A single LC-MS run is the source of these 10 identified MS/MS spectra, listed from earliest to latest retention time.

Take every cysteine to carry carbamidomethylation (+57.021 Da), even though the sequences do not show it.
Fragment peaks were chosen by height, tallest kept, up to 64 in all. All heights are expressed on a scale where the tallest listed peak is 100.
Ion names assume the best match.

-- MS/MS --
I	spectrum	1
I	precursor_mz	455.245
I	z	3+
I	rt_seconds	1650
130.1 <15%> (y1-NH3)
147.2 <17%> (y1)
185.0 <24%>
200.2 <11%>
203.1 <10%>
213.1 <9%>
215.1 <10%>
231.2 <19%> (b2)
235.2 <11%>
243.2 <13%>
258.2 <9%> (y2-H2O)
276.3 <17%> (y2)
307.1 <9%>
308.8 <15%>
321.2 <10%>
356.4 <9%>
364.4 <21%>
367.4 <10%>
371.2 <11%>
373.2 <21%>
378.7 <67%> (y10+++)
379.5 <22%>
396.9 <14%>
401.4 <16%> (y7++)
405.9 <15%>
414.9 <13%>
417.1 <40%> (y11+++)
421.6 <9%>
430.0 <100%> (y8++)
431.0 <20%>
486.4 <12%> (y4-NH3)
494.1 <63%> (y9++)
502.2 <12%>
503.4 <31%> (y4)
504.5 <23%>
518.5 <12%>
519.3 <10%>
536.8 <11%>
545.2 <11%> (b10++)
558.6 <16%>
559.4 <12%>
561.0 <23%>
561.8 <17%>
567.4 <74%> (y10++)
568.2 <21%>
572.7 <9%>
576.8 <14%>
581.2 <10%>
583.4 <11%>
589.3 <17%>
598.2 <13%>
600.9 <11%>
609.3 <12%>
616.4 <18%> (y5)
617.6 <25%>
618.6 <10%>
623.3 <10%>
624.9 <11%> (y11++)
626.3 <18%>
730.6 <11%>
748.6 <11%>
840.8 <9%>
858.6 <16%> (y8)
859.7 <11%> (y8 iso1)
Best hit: DDFKGGKINLEK, probability 99%

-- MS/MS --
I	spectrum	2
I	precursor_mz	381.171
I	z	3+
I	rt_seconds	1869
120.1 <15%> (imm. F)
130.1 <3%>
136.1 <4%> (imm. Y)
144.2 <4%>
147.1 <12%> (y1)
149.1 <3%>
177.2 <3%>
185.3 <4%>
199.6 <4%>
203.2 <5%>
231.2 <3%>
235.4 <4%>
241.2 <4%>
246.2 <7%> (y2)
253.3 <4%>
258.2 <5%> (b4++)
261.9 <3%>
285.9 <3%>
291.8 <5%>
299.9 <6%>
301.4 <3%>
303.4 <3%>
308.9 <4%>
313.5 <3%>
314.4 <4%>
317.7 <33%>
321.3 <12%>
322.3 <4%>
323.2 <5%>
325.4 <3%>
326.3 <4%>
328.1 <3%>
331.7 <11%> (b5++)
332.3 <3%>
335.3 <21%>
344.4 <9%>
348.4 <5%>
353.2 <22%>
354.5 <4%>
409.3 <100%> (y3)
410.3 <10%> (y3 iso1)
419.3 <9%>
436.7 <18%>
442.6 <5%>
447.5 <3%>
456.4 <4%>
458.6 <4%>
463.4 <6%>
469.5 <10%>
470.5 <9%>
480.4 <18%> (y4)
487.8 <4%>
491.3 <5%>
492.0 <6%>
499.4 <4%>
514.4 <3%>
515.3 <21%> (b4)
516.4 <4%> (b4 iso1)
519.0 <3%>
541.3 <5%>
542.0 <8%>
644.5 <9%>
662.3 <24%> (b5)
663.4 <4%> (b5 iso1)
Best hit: DHDM[Oxidation]FAYVK, probability 98%

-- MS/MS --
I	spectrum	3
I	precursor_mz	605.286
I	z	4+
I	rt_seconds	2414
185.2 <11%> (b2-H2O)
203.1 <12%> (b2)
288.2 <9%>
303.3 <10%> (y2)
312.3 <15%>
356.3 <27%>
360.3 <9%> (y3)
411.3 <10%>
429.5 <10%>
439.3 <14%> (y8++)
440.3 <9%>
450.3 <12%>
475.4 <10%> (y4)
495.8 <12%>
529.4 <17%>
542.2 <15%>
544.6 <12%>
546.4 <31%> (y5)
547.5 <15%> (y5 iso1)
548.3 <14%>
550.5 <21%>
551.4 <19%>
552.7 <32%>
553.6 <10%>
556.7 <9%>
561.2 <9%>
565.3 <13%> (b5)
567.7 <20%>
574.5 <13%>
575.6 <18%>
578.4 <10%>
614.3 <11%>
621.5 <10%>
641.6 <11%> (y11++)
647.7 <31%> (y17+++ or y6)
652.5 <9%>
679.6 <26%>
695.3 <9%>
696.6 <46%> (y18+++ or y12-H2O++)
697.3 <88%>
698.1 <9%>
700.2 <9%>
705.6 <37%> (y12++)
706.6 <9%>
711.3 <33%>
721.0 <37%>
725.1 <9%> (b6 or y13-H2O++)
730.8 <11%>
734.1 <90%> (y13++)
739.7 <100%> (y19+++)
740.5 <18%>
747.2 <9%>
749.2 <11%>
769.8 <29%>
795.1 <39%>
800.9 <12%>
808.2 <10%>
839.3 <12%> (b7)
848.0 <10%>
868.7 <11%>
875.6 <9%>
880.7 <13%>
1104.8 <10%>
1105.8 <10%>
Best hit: TTQFSCNLGQKFEETTADGRK, probability 99%

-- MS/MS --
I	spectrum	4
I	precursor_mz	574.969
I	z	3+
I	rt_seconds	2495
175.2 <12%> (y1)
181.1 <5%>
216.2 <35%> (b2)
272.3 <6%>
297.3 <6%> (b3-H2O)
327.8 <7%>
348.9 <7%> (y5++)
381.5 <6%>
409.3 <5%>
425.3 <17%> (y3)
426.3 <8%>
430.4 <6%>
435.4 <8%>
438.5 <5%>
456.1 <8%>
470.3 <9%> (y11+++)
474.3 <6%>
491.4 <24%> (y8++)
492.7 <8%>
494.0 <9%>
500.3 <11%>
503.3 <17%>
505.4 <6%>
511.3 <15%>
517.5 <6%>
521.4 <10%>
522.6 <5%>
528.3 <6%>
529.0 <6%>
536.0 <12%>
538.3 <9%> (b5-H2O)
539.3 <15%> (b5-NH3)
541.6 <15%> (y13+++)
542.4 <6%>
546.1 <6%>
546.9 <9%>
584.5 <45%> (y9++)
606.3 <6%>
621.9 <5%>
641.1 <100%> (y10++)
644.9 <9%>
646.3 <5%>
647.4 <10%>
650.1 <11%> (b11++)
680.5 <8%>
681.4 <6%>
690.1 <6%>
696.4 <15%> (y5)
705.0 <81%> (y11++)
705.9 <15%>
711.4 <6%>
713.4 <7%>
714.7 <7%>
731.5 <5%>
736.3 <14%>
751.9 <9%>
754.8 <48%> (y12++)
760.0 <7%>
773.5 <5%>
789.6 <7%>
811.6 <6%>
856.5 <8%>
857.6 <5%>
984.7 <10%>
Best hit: TNVKLWGIDRDSYR, probability 99%

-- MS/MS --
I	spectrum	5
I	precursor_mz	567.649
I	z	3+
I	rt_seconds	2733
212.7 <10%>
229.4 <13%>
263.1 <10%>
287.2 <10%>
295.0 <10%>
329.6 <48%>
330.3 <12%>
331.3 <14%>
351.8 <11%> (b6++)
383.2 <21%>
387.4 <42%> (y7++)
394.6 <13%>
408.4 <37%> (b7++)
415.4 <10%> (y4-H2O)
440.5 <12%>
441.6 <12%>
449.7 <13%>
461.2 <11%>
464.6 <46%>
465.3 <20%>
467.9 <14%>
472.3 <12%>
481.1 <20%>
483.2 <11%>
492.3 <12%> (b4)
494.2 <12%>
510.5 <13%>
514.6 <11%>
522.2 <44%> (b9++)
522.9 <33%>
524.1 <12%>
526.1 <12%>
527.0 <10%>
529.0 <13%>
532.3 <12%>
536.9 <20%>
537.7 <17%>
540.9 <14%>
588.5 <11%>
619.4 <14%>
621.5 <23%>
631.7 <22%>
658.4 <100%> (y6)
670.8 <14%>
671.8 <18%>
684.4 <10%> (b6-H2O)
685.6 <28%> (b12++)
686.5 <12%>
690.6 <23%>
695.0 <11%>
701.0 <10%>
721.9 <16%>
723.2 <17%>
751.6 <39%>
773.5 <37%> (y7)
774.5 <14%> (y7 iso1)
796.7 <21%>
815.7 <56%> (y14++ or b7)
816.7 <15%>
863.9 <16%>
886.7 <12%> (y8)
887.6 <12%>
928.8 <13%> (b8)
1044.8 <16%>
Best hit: ATRYPLLIDPQTQGK, probability 99%

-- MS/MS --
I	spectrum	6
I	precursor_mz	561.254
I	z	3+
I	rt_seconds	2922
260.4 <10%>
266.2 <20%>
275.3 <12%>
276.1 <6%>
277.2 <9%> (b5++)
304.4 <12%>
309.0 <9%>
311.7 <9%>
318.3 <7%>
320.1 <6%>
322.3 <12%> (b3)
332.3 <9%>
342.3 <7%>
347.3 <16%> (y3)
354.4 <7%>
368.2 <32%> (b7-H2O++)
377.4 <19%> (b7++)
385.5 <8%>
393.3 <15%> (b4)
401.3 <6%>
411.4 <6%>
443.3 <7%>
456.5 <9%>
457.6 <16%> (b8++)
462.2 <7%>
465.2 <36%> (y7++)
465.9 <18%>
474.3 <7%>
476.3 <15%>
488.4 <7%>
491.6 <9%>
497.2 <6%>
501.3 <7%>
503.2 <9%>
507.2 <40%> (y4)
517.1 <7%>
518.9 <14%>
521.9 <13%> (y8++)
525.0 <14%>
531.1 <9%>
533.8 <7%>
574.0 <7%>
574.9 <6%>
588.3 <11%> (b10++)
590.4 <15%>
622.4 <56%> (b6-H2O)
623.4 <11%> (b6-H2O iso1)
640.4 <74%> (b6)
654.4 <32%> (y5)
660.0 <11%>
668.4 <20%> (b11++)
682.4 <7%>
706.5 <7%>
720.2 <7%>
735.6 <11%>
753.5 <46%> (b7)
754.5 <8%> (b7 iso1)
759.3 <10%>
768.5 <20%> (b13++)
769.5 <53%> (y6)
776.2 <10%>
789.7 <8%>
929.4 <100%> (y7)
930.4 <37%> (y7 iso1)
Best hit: HLAACSLCDFCSLK, probability 99%

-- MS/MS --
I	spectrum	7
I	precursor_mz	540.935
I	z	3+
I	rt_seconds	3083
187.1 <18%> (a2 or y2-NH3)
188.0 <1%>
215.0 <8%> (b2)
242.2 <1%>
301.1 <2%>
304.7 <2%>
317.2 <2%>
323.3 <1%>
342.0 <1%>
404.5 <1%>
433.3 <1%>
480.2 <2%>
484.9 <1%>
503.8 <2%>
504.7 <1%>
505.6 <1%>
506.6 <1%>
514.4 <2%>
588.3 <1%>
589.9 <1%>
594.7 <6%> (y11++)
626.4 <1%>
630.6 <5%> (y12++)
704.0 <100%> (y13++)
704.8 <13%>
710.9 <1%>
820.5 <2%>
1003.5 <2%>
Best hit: TIFAYFSGSKDAEGK, probability 90%

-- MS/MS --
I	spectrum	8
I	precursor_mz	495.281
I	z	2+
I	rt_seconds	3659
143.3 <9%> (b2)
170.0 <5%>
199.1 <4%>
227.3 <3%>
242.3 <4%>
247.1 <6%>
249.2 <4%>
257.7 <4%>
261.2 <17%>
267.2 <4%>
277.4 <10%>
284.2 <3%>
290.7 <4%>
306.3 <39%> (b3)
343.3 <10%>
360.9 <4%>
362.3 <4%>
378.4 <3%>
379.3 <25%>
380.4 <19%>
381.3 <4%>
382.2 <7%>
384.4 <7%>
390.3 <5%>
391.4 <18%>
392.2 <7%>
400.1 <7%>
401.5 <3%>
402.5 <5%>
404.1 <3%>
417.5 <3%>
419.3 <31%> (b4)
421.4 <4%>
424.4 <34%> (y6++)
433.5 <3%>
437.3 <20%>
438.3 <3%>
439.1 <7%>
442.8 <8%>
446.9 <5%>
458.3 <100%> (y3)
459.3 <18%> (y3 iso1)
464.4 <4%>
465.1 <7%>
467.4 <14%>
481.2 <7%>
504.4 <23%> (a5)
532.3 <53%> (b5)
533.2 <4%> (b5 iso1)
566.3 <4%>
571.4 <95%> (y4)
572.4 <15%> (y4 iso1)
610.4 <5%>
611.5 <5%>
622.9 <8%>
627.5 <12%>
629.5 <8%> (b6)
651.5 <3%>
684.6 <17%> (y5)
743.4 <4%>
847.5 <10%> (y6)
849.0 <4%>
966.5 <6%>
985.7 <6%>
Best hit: AAYILPWR, probability 99%

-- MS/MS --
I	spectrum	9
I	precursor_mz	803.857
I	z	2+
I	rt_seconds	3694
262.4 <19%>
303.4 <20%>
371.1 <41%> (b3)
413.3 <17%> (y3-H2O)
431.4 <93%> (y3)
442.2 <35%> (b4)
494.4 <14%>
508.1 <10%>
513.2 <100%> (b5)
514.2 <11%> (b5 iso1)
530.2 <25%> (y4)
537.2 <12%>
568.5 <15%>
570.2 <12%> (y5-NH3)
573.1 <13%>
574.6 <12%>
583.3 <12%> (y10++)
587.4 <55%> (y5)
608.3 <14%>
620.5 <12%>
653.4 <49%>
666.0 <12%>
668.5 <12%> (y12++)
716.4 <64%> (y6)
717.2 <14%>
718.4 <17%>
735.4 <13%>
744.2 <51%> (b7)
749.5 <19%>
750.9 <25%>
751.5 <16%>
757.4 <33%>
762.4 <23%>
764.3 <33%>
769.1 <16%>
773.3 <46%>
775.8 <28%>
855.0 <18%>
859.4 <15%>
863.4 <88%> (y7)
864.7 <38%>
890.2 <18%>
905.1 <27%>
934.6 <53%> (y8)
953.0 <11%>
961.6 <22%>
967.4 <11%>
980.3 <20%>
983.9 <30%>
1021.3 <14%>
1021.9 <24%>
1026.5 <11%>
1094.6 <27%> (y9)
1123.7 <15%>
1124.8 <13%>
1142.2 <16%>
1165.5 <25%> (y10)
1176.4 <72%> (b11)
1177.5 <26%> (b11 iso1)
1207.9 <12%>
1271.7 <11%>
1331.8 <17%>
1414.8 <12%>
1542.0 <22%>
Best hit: [Gln->pyro-Glu]-QCVAACAFEGVQQR, probability 99%

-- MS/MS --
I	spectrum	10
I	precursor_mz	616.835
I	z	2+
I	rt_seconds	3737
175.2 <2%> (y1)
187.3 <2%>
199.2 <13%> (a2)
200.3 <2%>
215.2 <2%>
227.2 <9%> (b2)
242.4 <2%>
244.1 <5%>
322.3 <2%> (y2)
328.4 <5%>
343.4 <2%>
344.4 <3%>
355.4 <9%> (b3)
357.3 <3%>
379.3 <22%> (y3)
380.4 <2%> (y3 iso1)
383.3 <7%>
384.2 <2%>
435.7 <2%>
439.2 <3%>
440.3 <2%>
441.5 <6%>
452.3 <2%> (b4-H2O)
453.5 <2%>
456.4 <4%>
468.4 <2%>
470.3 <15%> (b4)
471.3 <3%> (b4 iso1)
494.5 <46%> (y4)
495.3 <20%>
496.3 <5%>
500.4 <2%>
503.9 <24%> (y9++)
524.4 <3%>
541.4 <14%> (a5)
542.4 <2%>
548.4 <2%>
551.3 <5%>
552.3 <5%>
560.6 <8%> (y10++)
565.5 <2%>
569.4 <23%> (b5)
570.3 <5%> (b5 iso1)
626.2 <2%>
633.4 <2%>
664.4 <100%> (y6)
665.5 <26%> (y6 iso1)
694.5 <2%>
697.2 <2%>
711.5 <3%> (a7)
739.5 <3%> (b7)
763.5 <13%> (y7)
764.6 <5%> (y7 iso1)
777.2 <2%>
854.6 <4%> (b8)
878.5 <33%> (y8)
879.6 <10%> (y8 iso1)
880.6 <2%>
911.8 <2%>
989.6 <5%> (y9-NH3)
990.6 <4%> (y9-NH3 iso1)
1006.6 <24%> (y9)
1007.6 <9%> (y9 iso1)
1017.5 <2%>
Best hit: LLQDVGLDGFR, probability 99%

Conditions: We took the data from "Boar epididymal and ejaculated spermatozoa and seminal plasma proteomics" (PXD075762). Taxon: Sus scrofa domesticus. Sample details: strain: Pietrain; material: epididymal spermatozoa; health: mature fertile; fraction: gel band 18; extract: SDS extraction, SDS-PAGE in-gel tryptic digest. The protein sample was treated with trypsin for digestion. The spectra come from LTQ Orbitrap Velos, and fragmentation was by CID. Fragment masses are of low resolution, good to about 0.5 m/z.